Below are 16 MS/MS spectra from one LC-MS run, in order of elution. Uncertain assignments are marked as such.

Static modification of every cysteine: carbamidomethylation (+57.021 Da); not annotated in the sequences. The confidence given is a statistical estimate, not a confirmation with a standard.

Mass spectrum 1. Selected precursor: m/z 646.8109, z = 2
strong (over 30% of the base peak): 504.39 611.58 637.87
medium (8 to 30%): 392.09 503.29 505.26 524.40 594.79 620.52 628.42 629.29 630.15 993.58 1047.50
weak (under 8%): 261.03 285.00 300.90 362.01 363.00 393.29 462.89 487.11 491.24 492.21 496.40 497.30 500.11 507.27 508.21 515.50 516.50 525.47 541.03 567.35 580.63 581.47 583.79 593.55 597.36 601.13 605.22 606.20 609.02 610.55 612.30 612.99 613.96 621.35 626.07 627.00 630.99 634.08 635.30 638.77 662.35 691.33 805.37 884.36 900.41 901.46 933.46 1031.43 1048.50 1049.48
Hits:
1) MLNQNAEVMNK via the M+1 peak: 0.99
Mods: none
Identified fragments:
620.52: y(5)
524.40: y(9)++
392.09: y(3)
1047.50: y(9)
601.13: b(5)
1031.43: b(9)
1048.50: y(9) iso1
933.46: y(8)
805.37: y(7)
491.24: y(4)
900.41: b(8)
691.33: y(6)
621.35: y(5) iso1
487.11: b(4)
261.03: y(2)

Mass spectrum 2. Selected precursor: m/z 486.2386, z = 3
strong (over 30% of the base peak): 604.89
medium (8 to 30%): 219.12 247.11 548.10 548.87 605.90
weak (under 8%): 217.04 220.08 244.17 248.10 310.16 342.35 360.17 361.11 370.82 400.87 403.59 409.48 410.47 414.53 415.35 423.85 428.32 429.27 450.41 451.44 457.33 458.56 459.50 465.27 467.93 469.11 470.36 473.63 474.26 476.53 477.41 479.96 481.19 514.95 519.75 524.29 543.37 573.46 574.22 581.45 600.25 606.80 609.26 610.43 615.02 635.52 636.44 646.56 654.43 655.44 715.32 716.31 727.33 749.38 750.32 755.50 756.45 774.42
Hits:
1) RGISADDMEAVYK via the M+2 peak: 0.80
2) anything else: 0.20
Identified fragments:
609.26: y(5)
573.46: b(11)++
610.43: y(5) iso1
423.85: b(8)++
428.32: y(7)++

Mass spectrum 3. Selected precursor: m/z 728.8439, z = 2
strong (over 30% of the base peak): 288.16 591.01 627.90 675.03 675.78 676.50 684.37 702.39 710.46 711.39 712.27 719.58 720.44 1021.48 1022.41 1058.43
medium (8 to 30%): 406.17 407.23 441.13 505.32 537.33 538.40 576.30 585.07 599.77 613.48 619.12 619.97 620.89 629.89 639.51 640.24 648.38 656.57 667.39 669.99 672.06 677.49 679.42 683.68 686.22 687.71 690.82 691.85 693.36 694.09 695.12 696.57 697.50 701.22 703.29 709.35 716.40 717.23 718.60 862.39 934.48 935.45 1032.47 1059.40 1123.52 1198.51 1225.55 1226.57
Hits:
1) TEGFSGSDVAVCVK via the M+1 peak: 0.99
Mods: only the fixed ones
Identified fragments:
719.58: prec-H2O++
1021.48: y(10)
288.16: b(3)
1022.41: y(10) iso1
406.17: y(3)
648.38: b(7)-H2O
613.48: y(12)++
934.48: y(9)
576.30: y(5)
1225.55: y(12)
1226.57: y(12) iso1
505.32: y(4)
1032.47: b(11)-H2O
862.39: b(9)-H2O

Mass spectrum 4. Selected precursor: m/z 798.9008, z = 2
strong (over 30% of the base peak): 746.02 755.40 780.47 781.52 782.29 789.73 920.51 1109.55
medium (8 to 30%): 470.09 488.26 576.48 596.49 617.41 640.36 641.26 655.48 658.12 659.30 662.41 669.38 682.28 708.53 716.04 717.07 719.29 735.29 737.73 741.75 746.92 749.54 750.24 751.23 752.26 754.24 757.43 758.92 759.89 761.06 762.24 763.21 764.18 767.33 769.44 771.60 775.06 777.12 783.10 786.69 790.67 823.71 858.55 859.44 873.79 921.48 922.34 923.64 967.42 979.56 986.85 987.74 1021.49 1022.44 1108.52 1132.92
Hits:
1) ESSALSTPSTFAQAAK via the M+1 peak: 0.75
2) anything else: 0.25
Identified fragments:
920.51: y(9)
789.73: prec-H2O++
755.40: b(8)-H2O
1108.52: y(11) or b(11)
921.48: y(9) iso1
1021.49: y(10)
488.26: b(5) or y(5)
617.41: y(6)-H2O

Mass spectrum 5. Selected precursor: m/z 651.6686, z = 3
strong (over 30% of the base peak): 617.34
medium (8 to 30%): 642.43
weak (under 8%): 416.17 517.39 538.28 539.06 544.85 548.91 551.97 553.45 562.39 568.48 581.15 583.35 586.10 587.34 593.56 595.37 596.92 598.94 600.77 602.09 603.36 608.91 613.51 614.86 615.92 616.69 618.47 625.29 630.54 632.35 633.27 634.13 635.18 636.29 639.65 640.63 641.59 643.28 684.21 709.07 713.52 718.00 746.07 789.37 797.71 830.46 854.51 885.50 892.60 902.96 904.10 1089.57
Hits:
1) AIDAAHVEASSAEN[Deamidated]GIGLVK: 0.40
2) anything else: 0.60
Identified fragments:
904.10: b(19)++
553.45: b(12)-H2O++

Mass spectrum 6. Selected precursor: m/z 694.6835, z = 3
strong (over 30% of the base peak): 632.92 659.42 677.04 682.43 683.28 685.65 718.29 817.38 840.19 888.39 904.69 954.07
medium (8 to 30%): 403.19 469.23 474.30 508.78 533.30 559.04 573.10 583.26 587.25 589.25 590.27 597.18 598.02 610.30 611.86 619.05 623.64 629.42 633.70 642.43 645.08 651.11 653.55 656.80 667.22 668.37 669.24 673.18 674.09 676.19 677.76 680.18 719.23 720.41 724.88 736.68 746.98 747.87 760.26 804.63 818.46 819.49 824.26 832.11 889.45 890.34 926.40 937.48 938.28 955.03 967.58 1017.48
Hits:
1) LHEMVDVLQQAVEDAEVR via the M+1 peak: 0.99
Mods: none
Identified fragments:
632.92: b(11)++
682.43: b(12)++
954.07: b(17)++
718.29: y(6)
904.69: b(16)++
817.38: y(7)
888.39: y(8)
840.19: b(15)++
597.18: b(10)++
746.98: b(13)++
804.63: b(14)++
589.25: y(5)
719.23: y(6) iso1
818.46: y(7) iso1
533.30: b(9)++
629.42: y(11)++
403.19: y(3)
937.48: b(8)
824.26: b(7)
889.45: y(8) iso1
590.27: y(5) iso1
474.30: y(4)
736.68: y(13)++
469.23: b(8)++
938.28: b(8) iso1
610.30: b(5)
508.78: y(9)++

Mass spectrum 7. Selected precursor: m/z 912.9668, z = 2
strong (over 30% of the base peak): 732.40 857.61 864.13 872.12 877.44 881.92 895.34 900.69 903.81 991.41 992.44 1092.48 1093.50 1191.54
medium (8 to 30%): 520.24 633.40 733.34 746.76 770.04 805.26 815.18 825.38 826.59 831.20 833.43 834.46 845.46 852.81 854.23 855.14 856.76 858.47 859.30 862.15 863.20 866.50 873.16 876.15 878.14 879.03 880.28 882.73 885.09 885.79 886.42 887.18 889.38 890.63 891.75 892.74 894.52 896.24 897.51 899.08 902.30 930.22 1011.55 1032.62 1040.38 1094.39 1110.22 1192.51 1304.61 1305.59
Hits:
1) LCFVLVTPDFEAPTSK via the M+1 peak: 0.85
2) anything else: 0.15
Mods: only the fixed ones
Identified fragments:
1092.48: y(10)
732.40: b(6)
1093.50: y(10) iso1
1191.54: y(11)
991.41: y(9)
903.81: prec-H2O++
833.43: b(7)
894.52: y(8)
733.34: b(6) iso1
834.46: b(7) iso1
633.40: b(5)
1304.61: y(12)
520.24: b(4)

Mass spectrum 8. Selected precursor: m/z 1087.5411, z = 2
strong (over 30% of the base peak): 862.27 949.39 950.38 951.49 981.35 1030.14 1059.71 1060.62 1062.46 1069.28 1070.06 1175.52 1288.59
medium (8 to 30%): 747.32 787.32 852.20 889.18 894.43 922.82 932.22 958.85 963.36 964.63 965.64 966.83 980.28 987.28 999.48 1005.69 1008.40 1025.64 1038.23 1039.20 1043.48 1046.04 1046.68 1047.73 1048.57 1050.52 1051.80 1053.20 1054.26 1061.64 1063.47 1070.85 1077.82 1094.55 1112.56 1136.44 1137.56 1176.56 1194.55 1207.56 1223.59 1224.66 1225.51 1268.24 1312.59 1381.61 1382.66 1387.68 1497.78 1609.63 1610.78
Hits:
1) ESLGVGDEVLLLSDGN[Deamidated]GELTR: 0.80
2) anything else: 0.20
Identified fragments:
949.39: y(9)
1062.46: y(10)
1175.52: y(11)
981.35: b(10)-H2O
1288.59: y(12)
862.27: y(8)
1063.47: y(10) iso1
999.48: b(10)
1176.56: y(11) iso1
1207.56: b(12)-H2O
1112.56: b(11)
787.32: b(8)
894.43: y(17)++
1094.55: b(11)-H2O
747.32: y(7)
1387.68: y(13)
1312.59: b(13)

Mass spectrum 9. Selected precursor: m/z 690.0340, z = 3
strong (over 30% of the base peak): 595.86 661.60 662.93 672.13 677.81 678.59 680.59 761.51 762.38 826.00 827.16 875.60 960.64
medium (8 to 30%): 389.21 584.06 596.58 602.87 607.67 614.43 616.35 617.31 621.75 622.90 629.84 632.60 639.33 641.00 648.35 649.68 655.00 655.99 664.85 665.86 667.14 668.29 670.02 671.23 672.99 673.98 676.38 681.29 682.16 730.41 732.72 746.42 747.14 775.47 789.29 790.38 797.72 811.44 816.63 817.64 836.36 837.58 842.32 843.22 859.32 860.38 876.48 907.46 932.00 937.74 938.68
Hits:
1) FGQSAVFVASTLLENGGTLR via the M+1 peak: 0.75
2) anything else: 0.25
Identified fragments:
595.86: b(12)-H2O++
960.64: y(19)++
661.60: b(13)++
746.42: y(7)
617.31: y(6)
389.21: y(3)
859.32: y(8)
836.36: b(8)
811.44: b(16)++
616.35: y(12)++
860.38: y(8) iso1
932.00: y(18)++
907.46: b(9)

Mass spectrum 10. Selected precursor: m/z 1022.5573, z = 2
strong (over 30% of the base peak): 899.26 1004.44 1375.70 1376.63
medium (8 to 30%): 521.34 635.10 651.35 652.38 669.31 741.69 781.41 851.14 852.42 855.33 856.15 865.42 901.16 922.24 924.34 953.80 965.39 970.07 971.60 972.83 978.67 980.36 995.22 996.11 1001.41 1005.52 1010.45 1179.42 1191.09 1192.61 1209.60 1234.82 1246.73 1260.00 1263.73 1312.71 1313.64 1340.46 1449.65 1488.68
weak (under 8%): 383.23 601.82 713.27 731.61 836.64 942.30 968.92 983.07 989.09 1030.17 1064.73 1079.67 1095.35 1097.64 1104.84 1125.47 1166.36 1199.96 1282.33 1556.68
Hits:
1) NSILGALPVDVIAN[Deamidated]AYGISR: 0.85
2) anything else: 0.15
Mods: deamidation on N14
Identified fragments:
1375.70: y(13)
1376.63: y(13) iso1
922.24: y(18)++
781.41: y(7)
651.35: b(7)-H2O
852.42: y(8)
669.31: b(7)
965.39: y(9) or y(19)++
1488.68: y(14)
1246.73: b(13)-NH3
1263.73: b(13)
1192.61: b(12)
1449.65: b(15)
865.42: b(9) or y(17)++
1079.67: b(11)
1064.73: y(10)

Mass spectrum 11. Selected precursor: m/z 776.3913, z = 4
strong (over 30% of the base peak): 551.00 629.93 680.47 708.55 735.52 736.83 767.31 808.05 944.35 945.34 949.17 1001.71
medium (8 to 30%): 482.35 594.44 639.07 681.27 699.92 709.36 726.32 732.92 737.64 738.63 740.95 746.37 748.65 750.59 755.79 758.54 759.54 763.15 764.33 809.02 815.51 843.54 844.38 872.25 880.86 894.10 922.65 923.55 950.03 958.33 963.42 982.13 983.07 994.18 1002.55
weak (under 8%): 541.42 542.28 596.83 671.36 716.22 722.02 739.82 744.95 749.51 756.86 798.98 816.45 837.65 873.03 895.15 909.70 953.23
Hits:
1) GVTTSQLDELAAETAAALTASHPDYASLAAR via the M+1 peak: 0.90
Mods: none
Identified fragments:
736.83: y(14)++
551.00: y(10)++
735.52: b(15)-H2O++
629.93: y(12)++
680.47: y(13)++
949.17: b(20)-H2O++ or y(28)+++
808.05: y(16)++
1001.71: b(21)++
922.65: b(19)++
894.10: y(18)++
872.25: b(18)++
843.54: y(17)++ or y(25)+++
815.51: b(17)++
963.42: y(9)
958.33: b(20)++ or y(19)++
994.18: y(20)++

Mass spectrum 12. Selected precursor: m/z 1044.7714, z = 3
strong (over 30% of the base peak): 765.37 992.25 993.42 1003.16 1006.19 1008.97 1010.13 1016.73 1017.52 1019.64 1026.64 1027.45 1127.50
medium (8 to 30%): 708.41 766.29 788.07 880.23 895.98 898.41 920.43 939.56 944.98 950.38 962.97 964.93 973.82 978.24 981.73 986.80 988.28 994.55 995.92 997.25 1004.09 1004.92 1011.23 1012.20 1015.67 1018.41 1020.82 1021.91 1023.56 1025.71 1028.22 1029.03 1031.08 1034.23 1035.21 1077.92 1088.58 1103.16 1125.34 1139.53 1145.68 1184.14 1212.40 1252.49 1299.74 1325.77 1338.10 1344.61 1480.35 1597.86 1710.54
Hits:
1) DGGGNDGDGGGEDDYEEAEFGPLLGFSEVAR via the M+1 peak: 0.90
Mods: none
Identified fragments:
765.37: y(7)
1127.50: b(23)++
1184.14: b(24)++
766.29: y(7) iso1
1710.54: b(18)
920.43: b(19)++
1212.40: b(25)++
708.41: y(6)
1088.58: y(10)
1145.68: y(11)
1480.35: y(29)++
1103.16: b(13)
988.28: b(12)

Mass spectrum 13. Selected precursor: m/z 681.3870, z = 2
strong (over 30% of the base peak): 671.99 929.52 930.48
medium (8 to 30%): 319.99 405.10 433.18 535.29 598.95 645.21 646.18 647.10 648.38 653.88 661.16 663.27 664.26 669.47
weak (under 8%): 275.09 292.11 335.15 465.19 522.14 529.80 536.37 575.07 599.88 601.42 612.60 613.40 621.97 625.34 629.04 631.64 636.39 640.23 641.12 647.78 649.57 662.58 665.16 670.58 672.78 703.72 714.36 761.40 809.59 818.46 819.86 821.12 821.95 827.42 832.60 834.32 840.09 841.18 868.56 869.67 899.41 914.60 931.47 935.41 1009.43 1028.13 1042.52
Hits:
1) N[Deamidated]GFLPALLSLSTK: 0.98
Mods: deamidation on N1
Identified fragments:
929.52: y(9)
930.48: y(9) iso1
671.99: prec-H2O++
433.18: b(4)
535.29: y(5)
319.99: b(3)
405.10: a(4)
648.38: y(6)
827.42: b(8)
714.36: b(7)
601.42: b(6)
292.11: a(3)
914.60: b(9)
649.57: y(6) iso1
536.37: y(5) iso1
761.40: y(7)
335.15: y(3)

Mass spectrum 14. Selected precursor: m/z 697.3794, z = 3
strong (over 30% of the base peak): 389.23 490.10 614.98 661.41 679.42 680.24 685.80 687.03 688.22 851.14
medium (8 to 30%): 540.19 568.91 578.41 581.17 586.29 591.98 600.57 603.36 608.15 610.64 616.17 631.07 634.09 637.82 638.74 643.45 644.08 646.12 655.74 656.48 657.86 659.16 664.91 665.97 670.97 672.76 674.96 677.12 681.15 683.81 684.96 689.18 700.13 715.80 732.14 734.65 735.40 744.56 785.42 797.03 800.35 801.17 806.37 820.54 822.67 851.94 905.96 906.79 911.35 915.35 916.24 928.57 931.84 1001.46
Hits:
1) LENMLVEVSSAISLLTNQK via the M+1 peak: 0.99
Mods: none
Identified fragments:
851.14: b(16)++
389.23: y(3)
490.10: y(4)
916.24: y(8)
631.07: y(12)++
800.35: b(15)++
581.17: y(11)++
911.35: b(8)-NH3
603.36: y(5)
700.13: b(6)

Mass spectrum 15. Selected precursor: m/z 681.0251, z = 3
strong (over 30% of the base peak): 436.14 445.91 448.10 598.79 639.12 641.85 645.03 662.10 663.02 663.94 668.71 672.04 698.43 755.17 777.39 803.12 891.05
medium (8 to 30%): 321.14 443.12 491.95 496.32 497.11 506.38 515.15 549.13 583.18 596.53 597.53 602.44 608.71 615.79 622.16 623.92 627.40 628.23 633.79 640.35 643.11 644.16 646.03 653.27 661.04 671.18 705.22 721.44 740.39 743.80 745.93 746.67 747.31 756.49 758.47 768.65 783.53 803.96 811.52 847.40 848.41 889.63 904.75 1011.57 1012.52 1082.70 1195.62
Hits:
1) EMASILLSALYADLLDSSK via the M+1 peak: 0.99
Mods: none
Identified fragments:
803.12: b(15)++
436.14: y(4)
755.17: y(14)++
598.79: y(11)++
698.43: y(13)++
641.85: y(12)++
777.39: y(7)
662.10: y(6)
811.52: y(15)++
1011.57: y(9) or b(10)-H2O
848.41: y(8)
549.13: y(5)
506.38: y(9)++ or b(10)-H2O++
321.14: y(3)
758.47: b(7)
740.39: b(7)-H2O
1195.62: y(11)

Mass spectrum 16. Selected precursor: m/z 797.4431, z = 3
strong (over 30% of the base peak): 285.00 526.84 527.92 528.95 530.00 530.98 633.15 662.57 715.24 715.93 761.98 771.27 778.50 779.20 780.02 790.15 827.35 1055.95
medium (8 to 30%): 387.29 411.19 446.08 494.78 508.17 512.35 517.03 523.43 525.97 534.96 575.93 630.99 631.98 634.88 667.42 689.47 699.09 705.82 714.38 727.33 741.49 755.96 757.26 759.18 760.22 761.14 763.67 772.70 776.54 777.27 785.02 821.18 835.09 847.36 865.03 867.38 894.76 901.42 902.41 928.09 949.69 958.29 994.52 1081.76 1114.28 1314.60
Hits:
1) TFILDAIPLAVGAFLSATAQDVR via the M+1 peak: 0.60
2) anything else: 0.40
Identified fragments:
715.24: b(14)++
633.15: b(13)-H2O++
1055.95: b(10)
689.47: y(6)
760.22: y(15)++
958.29: y(19)++
847.36: y(8)
928.09: b(19)-H2O++
865.03: y(17)++

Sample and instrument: Only two runs are present: one labelled as a control and one labelled 'PDSSalt', probably a salt treatment or a different sample type. The protease used was trypsin. Fragmentation type: CID. The fragment scans are low resolution (about ±0.5 m/z).